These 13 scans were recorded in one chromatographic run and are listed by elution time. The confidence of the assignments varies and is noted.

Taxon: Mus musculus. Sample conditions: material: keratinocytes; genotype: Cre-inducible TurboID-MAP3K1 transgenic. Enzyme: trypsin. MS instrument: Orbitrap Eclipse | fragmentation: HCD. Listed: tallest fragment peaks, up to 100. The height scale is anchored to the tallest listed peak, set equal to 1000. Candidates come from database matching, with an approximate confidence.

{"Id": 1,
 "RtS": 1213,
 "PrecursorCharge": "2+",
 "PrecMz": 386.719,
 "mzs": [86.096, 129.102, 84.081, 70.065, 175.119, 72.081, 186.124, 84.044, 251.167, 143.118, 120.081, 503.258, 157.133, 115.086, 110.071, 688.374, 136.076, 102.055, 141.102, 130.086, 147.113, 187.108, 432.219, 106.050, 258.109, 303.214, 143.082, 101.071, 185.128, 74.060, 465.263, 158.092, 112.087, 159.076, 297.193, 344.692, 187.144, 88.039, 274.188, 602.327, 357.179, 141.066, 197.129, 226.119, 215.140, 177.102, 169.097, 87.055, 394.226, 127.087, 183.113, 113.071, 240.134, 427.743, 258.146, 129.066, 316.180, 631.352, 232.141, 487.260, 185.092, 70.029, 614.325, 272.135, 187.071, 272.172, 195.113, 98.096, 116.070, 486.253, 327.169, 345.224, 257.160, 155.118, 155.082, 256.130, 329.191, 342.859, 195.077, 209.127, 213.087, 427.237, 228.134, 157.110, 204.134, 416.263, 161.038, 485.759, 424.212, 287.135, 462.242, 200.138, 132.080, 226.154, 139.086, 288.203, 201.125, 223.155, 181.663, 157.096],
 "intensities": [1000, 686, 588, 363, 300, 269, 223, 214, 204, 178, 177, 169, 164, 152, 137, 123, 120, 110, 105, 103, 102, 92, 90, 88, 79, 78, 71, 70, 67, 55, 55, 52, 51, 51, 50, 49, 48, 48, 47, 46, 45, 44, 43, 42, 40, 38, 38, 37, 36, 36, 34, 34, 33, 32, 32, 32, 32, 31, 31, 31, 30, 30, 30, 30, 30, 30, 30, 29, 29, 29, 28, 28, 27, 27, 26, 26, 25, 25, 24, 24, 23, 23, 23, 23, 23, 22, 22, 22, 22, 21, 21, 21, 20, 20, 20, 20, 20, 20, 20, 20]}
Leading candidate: (cam)-LGEAAVR
Conf.: 70%
Competing matches: none found
Ions assigned: 86.096 is imm L/I | 175.119 is y1 | 72.081 is imm V | 84.044 is imm E-H2O | 143.118 is a1 | 102.055 is imm E | 258.109 is int(GEA) | 158.092 is y1-NH3 | 112.087 is imm R-NH3 | 274.188 is y2 | 602.327 is y6 | 357.179 is b3 | 345.224 is y3 | 257.160 is y2-NH3 | 228.134 is b2 | 157.110 is y1-H2O | 416.263 is y4 | 200.138 is a2

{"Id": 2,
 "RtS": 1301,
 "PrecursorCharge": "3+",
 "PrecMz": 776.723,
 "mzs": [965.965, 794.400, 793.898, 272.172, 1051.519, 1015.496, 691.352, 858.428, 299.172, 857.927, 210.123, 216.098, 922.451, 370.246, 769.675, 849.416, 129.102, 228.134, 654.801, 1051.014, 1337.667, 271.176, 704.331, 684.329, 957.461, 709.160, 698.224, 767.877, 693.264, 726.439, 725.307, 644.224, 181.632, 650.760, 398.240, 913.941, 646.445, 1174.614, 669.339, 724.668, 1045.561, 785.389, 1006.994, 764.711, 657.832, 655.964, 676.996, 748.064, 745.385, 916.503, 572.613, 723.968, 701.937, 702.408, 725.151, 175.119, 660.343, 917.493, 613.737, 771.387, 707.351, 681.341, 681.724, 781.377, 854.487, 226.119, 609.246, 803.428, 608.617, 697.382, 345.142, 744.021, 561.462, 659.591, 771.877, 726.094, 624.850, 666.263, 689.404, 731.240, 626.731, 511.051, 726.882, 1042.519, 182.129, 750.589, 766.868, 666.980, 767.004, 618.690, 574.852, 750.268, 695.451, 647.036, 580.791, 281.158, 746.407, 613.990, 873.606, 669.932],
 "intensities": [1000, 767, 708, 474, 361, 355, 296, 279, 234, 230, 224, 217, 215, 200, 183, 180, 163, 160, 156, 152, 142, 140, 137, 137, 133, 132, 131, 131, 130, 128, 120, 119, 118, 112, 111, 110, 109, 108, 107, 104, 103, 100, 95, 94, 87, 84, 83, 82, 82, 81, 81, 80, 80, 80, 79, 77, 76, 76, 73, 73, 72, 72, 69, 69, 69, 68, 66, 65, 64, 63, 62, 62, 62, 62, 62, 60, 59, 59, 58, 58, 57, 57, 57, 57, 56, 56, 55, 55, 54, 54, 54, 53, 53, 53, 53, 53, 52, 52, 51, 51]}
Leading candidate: K(fo)AAVSEQPQTTGGSQATTREPR
Conf.: 80%
Competing matches: none found
Ions assigned: 965.965 is y18++ | 794.400 is y15++ isotope | 793.898 is y15++ | 272.172 is y2 | 1051.519 is y20++ isotope | 1015.496 is y19++ | 858.428 is y16++ isotope | 299.172 is b3 | 857.927 is y16++ | 210.123 is b2-H2O | 216.098 is int(SQ) | 922.451 is y17++ | 370.246 is a4 | 849.416 is y16-NH3++ | 129.102 is a1 | 228.134 is b2 | 1051.014 is y20++ | 271.176 is a3 | 398.240 is b4 | 913.941 is y17-NH3++ | 1006.994 is y19-NH3++ | 175.119 is y1 | 681.341 is y13++ | 226.119 is int(QP) | 345.142 is int(SEQ) | 281.158 is b3-H2O

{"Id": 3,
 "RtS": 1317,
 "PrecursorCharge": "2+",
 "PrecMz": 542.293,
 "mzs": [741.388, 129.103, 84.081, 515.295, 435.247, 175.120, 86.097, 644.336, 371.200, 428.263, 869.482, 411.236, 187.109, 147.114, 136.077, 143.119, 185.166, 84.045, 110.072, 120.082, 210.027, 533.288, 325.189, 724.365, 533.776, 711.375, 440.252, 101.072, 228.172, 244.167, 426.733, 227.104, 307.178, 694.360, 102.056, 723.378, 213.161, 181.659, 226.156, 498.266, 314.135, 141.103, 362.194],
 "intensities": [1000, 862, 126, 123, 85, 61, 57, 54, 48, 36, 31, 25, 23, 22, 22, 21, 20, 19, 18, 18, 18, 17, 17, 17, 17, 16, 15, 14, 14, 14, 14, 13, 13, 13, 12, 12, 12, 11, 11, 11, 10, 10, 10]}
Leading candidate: no reliable match

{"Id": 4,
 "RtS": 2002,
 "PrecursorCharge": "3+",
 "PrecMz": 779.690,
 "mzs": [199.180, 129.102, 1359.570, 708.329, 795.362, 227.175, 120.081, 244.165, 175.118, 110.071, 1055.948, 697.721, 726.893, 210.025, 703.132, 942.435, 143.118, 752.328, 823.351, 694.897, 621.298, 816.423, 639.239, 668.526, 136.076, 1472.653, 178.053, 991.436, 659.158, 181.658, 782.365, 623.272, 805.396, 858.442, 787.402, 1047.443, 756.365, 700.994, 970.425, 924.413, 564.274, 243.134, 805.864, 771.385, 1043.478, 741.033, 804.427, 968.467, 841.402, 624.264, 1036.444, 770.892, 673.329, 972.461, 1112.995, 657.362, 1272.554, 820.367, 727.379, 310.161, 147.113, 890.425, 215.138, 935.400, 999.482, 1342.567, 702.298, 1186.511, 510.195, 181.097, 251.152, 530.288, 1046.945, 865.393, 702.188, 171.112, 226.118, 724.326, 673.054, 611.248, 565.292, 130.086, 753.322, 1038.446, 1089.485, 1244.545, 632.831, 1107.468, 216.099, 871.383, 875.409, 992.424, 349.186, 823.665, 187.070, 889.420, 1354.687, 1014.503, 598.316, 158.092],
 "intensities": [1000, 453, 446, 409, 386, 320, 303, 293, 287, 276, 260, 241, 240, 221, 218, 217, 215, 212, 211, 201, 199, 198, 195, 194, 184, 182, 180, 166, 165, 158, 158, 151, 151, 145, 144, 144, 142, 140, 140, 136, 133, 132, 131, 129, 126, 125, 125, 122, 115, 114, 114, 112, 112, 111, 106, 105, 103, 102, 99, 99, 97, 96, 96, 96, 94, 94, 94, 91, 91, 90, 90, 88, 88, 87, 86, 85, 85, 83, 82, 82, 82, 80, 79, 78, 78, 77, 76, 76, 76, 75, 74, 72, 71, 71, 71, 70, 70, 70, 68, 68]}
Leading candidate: LLEGEDAHLS(fo)SSQFSSGSQSSR
Conf.: 35%
Competing matches: LLEGEDAHLSSS(fo)QFSSGSQSSR - 25%; LLEGEDAHLSS(fo)SQFSSGSQSSR - 25%; LLEGEDAHLSSSQFS(fo)SGSQSSR - 5%
These differ only in where the modification sits.
Ions assigned, taking the likeliest candidate: 199.180 is a2 | 1359.570 is y13 | 708.329 is y7 | 795.362 is y8 | 227.175 is b2 | 120.081 is imm F | 175.118 is y1 | 110.071 is imm H | 1055.948 is y20++ | 942.435 is y9 | 621.298 is y6 | 1472.653 is y14 | 991.436 is y19++ | 1047.443 is y20-NH3++ | 924.413 is y9-H2O | 564.274 is y5 | 1342.567 is y13-NH3 | 1046.945 is y20-H2O++ | 865.393 is b8 | 1038.446 is b20++ | 1244.545 is y12 | 349.186 is y3 | 158.092 is y1-NH3

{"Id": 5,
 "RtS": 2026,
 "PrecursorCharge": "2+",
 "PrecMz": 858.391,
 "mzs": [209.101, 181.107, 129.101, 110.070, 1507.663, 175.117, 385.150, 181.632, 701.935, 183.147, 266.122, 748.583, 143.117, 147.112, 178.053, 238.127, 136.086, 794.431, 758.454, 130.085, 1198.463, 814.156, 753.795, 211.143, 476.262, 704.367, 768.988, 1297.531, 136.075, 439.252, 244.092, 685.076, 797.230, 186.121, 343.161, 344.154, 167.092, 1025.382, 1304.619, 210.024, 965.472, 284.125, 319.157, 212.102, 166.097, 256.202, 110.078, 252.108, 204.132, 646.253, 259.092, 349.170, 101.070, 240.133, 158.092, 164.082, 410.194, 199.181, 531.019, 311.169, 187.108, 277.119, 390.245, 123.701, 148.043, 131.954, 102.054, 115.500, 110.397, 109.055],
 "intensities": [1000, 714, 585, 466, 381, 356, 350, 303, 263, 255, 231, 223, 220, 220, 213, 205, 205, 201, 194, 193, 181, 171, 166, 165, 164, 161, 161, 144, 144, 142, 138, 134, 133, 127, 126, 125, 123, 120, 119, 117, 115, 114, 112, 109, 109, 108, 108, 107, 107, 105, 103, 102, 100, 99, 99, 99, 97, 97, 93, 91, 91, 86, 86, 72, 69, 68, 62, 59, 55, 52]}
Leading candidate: HAPLVE(cam)FEEEESDK
Conf.: 30%
Competing matches: none found
Ions assigned: 209.101 is b2 | 181.107 is a2 | 129.101 is y1-H2O | 110.070 is imm H | 1507.663 is y12 | 147.112 is y1 | 130.085 is y1-NH3 | 1198.463 is y9 | 704.367 is b6 | 1297.531 is y10 | 349.170 is y3 | 102.054 is imm E

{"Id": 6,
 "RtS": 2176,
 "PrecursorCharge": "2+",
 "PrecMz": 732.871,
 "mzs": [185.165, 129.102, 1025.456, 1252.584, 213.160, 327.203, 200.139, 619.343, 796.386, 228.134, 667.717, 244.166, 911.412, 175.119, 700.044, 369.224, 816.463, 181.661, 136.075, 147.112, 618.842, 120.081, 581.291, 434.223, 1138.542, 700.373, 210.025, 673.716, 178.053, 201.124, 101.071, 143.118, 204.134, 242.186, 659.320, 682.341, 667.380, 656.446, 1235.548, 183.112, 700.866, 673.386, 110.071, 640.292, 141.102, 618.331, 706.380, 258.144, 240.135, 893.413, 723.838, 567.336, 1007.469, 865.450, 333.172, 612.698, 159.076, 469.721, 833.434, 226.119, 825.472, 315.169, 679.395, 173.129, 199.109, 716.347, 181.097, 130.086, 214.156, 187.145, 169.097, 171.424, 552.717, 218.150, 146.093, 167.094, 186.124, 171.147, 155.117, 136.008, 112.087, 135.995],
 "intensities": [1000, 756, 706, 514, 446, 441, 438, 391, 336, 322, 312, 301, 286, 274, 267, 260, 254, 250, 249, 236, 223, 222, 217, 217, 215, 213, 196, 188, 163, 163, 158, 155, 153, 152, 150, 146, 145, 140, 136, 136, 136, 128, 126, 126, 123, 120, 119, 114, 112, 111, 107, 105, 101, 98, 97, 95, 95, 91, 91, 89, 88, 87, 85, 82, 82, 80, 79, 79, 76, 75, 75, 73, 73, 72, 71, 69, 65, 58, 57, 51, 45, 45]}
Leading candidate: VINLNDNTFTE(cam)K
Conf.: 75%
Competing matches: none found
Ions assigned: 185.165 is a2 | 129.102 is y1-H2O | 1025.456 is y8 | 1252.584 is y10 | 213.160 is b2 | 327.203 is b3 | 796.386 is y6 | 911.412 is y7 | 147.112 is y1 | 120.081 is imm F | 581.291 is y4 | 434.223 is y3 | 1138.542 is y9 | 682.341 is y5 | 1235.548 is y10-NH3 | 893.413 is y7-H2O | 333.172 is y2 | 315.169 is y2-H2O | 130.086 is y1-NH3

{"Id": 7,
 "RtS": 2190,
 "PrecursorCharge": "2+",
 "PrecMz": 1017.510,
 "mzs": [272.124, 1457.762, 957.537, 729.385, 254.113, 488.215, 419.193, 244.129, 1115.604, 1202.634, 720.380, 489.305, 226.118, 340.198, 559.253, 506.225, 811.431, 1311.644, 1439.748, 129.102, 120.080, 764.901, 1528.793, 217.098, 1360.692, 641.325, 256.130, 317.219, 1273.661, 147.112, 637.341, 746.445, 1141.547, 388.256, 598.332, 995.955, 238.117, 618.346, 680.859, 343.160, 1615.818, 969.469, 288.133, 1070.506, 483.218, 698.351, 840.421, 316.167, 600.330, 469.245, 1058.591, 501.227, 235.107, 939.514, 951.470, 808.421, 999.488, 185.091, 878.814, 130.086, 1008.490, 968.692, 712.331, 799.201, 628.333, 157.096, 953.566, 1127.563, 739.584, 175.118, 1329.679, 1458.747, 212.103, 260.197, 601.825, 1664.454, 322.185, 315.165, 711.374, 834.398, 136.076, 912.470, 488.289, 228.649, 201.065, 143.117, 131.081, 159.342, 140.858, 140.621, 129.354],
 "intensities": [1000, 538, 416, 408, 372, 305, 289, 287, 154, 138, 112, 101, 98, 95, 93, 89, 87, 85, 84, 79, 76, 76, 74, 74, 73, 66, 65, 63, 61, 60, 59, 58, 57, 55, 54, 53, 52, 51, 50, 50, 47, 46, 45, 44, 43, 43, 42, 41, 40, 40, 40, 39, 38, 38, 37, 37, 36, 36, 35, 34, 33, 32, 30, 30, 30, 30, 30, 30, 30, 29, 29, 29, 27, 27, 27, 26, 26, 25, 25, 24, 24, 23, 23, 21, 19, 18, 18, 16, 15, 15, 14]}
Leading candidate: (fo)-GSVFSAPSASGTPNKETAGLK
Conf.: 80%
Competing matches: GS(fo)VFSAPSASGTPNKETAGLK - 5%
These differ only in where the modification sits.
Source protein: Caldesmon 1 (Cald1, E9QA15); Protein's organism: Mus musculus
Ions assigned, taking the likeliest candidate: 272.124 is b3 | 1457.762 is y15 | 957.537 is y9 | 729.385 is y15++ | 254.113 is b3-H2O | 488.215 is b5-H2O | 419.193 is b4 | 244.129 is a3 | 1115.604 is y11 | 1202.634 is y12 | 720.380 is y15-H2O++ | 489.305 is y5 | 340.198 is int(PNK) | 559.253 is b6-H2O | 506.225 is b5 | 1439.748 is y15-H2O | 129.102 is y1-H2O | 120.080 is imm F | 764.901 is y16++ | 1528.793 is y16 | 217.098 is int(FS-H2O) | 1360.692 is y14 | 641.325 is int(PNKETA) | 256.130 is int(SAP) | 317.219 is y3 | 1273.661 is y13 | 147.112 is y1 | 637.341 is y13++ | 746.445 is y7 | 388.256 is y4 | 238.117 is int(SAP-H2O) | 618.346 is y6 | 680.859 is y14++ | 343.160 is int(SAPS) | 1615.818 is y17 | 600.330 is y6-H2O | 1058.591 is y10 | 501.227 is int(PSASGT) | 235.107 is int(FS) | 939.514 is y9-H2O | 808.421 is y17++ | 185.091 is int(PS) | 130.086 is y1-NH3 | 628.333 is y13-H2O++ | 157.096 is int(PS-CO) | 212.103 is int(PN) | 260.197 is y2 | 601.825 is y12++

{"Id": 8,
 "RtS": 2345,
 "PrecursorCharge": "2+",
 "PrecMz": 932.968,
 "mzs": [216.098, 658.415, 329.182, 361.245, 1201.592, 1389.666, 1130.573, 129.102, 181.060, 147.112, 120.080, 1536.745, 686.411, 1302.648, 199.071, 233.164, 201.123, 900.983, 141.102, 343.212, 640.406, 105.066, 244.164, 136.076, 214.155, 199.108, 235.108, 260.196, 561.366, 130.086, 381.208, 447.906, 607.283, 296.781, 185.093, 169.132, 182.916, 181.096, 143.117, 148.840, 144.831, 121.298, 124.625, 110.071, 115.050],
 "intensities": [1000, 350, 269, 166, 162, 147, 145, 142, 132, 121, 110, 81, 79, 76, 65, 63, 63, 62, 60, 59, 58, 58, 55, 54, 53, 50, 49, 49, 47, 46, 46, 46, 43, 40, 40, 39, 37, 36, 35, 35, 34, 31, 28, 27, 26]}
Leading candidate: SQIFSTAS(fo)DNQPTVTIK
Conf.: 85%
Competing matches: none found
Matched intensity: 73%; Source protein: Endoplasmic reticulum chaperone BiP (Hspa5, P20029); Protein's organism: Mus musculus
Ions assigned: 216.098 is b2 | 658.415 is y6 | 329.182 is b3 | 361.245 is y3 | 1201.592 is y11 | 1389.666 is y13 | 1130.573 is y10 | 129.102 is y1-H2O | 147.112 is y1 | 120.080 is imm F | 1536.745 is y14 | 1302.648 is y12 | 199.071 is b2-NH3 | 201.123 is int(TV) | 640.406 is y6-H2O | 199.108 is int(PT) | 235.108 is int(FS) | 260.196 is y2 | 561.366 is y5 | 130.086 is y1-NH3 | 181.096 is int(PT-H2O)

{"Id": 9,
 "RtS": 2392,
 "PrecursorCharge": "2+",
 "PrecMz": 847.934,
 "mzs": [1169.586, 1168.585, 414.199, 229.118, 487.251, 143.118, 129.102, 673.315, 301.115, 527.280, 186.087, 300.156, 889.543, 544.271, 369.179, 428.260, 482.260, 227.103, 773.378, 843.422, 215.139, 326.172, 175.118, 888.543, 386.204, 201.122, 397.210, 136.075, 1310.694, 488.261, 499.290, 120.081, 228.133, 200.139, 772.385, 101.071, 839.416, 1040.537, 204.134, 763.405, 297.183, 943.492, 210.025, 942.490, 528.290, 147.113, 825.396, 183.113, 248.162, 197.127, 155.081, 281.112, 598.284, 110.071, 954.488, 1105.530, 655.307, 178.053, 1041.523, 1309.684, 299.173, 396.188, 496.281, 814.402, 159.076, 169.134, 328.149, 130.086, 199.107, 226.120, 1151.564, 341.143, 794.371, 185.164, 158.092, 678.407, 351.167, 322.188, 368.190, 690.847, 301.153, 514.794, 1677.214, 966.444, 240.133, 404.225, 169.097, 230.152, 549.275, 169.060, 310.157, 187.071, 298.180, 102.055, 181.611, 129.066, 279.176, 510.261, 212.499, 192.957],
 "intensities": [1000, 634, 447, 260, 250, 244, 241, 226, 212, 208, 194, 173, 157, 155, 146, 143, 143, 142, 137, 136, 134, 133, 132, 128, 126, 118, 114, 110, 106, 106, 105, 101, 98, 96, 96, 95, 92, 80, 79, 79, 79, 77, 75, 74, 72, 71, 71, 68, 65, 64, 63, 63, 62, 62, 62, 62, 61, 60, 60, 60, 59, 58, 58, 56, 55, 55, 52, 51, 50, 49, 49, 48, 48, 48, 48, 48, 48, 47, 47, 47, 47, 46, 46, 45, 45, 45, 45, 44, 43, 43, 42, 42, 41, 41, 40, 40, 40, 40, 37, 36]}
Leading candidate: LDANIPEVAVEGPE(cam)GK
Conf.: 70%
Competing matches: none found
Ions assigned: 1168.585 is y11 | 414.199 is b4 | 229.118 is b2 | 487.251 is y4 | 129.102 is y1-H2O | 673.315 is y6 | 301.115 is int(DAN) | 527.280 is b5 | 300.156 is b3 | 544.271 is y5 | 843.422 is y8 | 326.172 is int(PEV) | 386.204 is a4 | 201.122 is a2 | 397.210 is int(PEVA) | 499.290 is a5 | 772.385 is y7 | 839.416 is precursor-NH3++ | 204.134 is y2 | 943.492 is y9 isotope | 942.490 is y9 | 147.113 is y1 | 655.307 is y6-H2O | 299.173 is int(ANI) | 396.188 is b4-H2O | 496.281 is int(PEVAV) | 130.086 is y1-NH3 | 1151.564 is y11-NH3 | 102.055 is imm E | 510.261 is b5-NH3

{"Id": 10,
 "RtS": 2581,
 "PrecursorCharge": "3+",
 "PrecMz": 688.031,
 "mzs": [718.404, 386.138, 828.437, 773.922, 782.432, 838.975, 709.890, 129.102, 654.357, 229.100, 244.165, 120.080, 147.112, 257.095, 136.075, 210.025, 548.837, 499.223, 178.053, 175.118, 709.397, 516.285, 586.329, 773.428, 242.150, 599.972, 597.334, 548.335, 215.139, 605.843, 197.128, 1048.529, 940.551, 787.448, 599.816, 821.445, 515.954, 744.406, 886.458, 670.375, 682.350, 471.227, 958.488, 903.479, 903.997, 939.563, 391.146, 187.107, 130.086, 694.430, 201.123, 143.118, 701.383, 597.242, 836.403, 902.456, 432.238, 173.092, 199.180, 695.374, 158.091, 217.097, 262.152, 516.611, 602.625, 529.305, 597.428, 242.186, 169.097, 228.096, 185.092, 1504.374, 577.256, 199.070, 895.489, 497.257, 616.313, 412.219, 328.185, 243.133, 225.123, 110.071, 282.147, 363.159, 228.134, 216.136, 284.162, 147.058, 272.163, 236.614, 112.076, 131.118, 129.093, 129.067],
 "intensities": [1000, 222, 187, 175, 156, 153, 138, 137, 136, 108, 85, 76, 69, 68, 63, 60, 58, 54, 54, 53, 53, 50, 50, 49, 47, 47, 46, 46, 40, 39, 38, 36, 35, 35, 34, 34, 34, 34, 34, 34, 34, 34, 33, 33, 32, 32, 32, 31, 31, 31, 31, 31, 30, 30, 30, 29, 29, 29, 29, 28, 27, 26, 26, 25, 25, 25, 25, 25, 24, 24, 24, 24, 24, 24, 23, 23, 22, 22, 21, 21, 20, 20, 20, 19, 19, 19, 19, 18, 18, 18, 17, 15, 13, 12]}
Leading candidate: C(pyrocam)LELQPQDRPPSRELLK
Conf.: 75%
Competing matches: none found
Ions assigned: 718.404 is y12++ | 386.138 is b3 | 773.922 is y13-NH3++ | 782.432 is y13++ | 838.975 is y14++ | 709.890 is y12-NH3++ | 129.102 is y1-H2O | 229.100 is a2 | 147.112 is y1 | 257.095 is b2 | 548.837 is y9++ isotope | 499.223 is b4 | 709.397 is y12-H2O++ | 773.428 is y13-H2O++ | 242.150 is int(LQ) | 597.334 is y10-NH3++ | 548.335 is y9++ | 215.139 is int(LE-CO) | 605.843 is y10++ | 682.350 is precursor-NH3+++ | 471.227 is a4 | 958.488 is b16++ | 939.563 is y8 | 130.086 is y1-NH3 | 836.403 is b14-H2O++ | 242.186 is y2-H2O | 185.092 is int(PS) | 243.133 is int(LE) | 225.123 is int(LE-H2O) | 282.147 is int(PPS)

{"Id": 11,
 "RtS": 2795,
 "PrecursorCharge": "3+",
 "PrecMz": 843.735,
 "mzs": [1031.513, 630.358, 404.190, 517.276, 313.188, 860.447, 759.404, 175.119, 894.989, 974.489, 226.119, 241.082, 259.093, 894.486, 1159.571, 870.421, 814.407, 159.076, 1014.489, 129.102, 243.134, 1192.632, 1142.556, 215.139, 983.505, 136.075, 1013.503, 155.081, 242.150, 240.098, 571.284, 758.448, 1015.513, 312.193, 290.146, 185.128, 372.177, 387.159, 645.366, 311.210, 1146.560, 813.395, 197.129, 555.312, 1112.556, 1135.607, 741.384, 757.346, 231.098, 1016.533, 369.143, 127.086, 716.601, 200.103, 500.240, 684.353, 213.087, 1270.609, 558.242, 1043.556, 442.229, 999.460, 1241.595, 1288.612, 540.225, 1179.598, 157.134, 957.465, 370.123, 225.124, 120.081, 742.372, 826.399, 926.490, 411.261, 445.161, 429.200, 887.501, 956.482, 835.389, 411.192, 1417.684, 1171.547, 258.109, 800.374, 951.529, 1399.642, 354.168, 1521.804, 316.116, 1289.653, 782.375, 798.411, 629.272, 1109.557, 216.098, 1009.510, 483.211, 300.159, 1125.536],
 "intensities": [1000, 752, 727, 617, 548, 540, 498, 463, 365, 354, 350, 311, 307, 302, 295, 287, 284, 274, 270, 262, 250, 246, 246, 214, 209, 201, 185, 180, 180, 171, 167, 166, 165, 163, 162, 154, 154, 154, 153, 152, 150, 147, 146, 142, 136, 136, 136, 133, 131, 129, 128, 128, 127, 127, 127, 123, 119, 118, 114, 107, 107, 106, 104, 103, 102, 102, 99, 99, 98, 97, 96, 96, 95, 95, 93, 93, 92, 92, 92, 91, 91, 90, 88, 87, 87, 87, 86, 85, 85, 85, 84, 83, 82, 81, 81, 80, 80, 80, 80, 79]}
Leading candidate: IAQLEEE(cam)LEEEQGNTELINDR
Conf.: 45%
Competing matches: IAQLEE(cam)ELEEEQGNTELINDR - 15%; IAQLEEELE(cam)EEQGNTELINDR - 10%
These differ only in where the modification sits.
Ions assigned, taking the likeliest candidate: 1031.513 is y9 | 630.358 is y5 | 404.190 is y3 | 517.276 is y4 | 313.188 is b3 | 860.447 is y7 | 759.404 is y6 | 175.119 is y1 | 974.489 is y8 | 241.082 is int(EE-H2O) | 259.093 is int(EE) | 1159.571 is y10 | 870.421 is b7 | 1014.489 is y9-NH3 | 243.134 is int(LE) | 1142.556 is y10-NH3 | 215.139 is int(LE-CO) | 983.505 is b8 | 1013.503 is y9-H2O | 242.150 is int(QL) | 240.098 is int(EQ-H2O) | 571.284 is y10-H2O++ | 290.146 is y2 | 185.128 is b2 | 372.177 is int(LEE) | 387.159 is y3-NH3 | 555.312 is b5 | 1112.556 is b9 | 741.384 is y6-H2O | 231.098 is int(TE) | 200.103 is int(AQ) | 500.240 is y4-NH3 | 684.353 is b6 | 213.087 is int(TE-H2O) | 1270.609 is y11-H2O | 558.242 is int(LEEE(cam)) | 442.229 is int(AQLE) | 1241.595 is b10 | 1288.612 is y11 | 157.134 is a2 | 957.465 is y8-NH3 | 225.124 is int(LE-H2O) | 742.372 is y6-NH3 | 429.200 is int(EE(cam)L) | 956.482 is y8-H2O | 258.109 is int(EQ) | 1399.642 is y12-H2O | 354.168 is int(LEE-H2O) | 316.116 is int(EE(cam)) | 216.098 is int(NT)

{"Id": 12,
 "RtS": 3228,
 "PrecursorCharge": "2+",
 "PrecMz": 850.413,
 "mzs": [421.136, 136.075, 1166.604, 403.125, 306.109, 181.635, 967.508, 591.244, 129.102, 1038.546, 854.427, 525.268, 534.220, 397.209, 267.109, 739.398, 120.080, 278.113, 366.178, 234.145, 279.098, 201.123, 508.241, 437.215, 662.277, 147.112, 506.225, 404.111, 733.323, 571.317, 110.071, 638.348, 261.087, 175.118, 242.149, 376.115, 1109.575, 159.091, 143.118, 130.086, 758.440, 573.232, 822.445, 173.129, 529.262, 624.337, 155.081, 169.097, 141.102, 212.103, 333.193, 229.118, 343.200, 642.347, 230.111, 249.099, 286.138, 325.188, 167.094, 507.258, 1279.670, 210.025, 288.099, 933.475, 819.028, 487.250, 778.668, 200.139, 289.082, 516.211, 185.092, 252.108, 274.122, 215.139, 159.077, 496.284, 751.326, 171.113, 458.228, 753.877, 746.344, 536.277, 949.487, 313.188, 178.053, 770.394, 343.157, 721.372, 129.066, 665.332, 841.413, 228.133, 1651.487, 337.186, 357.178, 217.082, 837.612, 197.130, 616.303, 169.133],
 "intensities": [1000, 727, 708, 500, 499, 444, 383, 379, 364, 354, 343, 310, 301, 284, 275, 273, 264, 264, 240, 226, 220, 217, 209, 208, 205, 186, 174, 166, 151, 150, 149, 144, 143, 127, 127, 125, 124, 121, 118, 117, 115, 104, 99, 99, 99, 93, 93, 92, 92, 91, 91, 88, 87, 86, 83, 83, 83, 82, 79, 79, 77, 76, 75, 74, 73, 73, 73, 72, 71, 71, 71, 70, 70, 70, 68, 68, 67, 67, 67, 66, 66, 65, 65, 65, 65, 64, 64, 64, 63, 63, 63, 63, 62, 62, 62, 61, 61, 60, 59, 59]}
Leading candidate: (fo)-NYDIGAALDTIQYSK
Conf.: 60%
Competing matches: none found
Ions assigned: 421.136 is b3 | 136.075 is imm Y | 1166.604 is y11 | 403.125 is b3-H2O | 306.109 is b2 | 967.508 is y8 | 591.244 is b5 | 129.102 is y1-H2O | 1038.546 is y9 | 854.427 is y7 | 525.268 is y4 | 534.220 is b4 | 397.209 is y3 | 739.398 is y6 | 278.113 is a2 | 234.145 is y2 | 279.098 is int(YD) | 201.123 is int(DI-CO) | 508.241 is y4-NH3 | 662.277 is b6 | 147.112 is y1 | 506.225 is a4 | 404.111 is b3-NH3 | 733.323 is b7 | 638.348 is y5 | 242.149 is int(IQ) | 1109.575 is y10 | 143.118 is int(IG-CO) | 130.086 is y1-NH3 | 573.232 is b5-H2O | 229.118 is int(DI) | 343.200 is int(TIQ) | 286.138 is int(DIG) | 325.188 is int(TIQ-H2O) | 507.258 is y4-H2O | 288.099 is b2-H2O | 289.082 is b2-NH3 | 516.211 is b4-H2O | 215.139 is int(TI) | 171.113 is int(IG) | 458.228 is int(DTIQ) | 949.487 is y8-H2O | 313.188 is int(IGAA) | 770.394 is y14-H2O++ | 129.066 is int(GA) | 841.413 is precursor-H2O++ | 357.178 is int(DIGA) | 217.082 is int(DT) | 197.130 is int(TI-H2O)

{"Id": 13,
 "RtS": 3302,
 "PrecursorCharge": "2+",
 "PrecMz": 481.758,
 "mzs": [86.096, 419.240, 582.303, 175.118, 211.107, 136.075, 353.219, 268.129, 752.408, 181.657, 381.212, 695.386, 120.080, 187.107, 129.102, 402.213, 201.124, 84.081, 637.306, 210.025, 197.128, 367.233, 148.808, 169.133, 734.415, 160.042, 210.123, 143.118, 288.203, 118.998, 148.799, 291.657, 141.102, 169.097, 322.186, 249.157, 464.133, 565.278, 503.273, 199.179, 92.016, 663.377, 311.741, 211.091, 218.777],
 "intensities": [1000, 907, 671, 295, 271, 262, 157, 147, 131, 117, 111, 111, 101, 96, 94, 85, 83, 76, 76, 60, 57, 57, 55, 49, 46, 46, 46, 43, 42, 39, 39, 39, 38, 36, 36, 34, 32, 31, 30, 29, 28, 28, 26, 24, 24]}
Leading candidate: LN(-nh3)GLYPFR
Conf.: 75%
Competing matches: none found
Ions assigned: 86.096 is imm L/I | 419.240 is y3 | 582.303 is y4 | 175.118 is y1 | 211.107 is b2 | 136.075 is imm Y | 353.219 is a4 | 268.129 is b3 | 752.408 is y6 | 381.212 is b4 | 695.386 is y5 | 120.080 is imm F | 402.213 is y3-NH3 | 291.657 is y4++ | 322.186 is y2 | 565.278 is y4-NH3